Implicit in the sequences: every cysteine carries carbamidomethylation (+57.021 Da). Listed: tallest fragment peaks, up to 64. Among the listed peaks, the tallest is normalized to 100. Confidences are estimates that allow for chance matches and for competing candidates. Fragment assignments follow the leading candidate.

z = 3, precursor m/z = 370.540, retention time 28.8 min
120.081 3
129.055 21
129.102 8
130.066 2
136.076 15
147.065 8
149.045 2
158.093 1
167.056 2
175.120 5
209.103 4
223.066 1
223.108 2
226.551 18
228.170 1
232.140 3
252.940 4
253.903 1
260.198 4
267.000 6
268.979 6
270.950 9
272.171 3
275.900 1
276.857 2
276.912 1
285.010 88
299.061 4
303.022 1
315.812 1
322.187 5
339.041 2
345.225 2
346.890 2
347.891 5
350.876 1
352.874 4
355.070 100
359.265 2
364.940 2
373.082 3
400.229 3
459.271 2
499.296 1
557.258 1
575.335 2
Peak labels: {"y1 +R": 175.12, "y2 +G": 232.14, "y3 +L": 345.23, "y4 +N": 459.27, "b2 +AH": 209.10, "b3 +L": 322.19, "y1-NH3": 158.09}
Sequence: AHLLTDNLGR
Probability: 90%
Next best: none close
Modified residues: none
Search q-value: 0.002
Precursor neutral mass: 1108.598 Da

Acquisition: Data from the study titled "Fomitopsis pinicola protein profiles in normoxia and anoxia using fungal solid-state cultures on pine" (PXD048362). The sample was obtained from Fomitopsis pinicola. The proteins had been digested by trypsin. Mass spectrometer used: Orbitrap Exploris 480.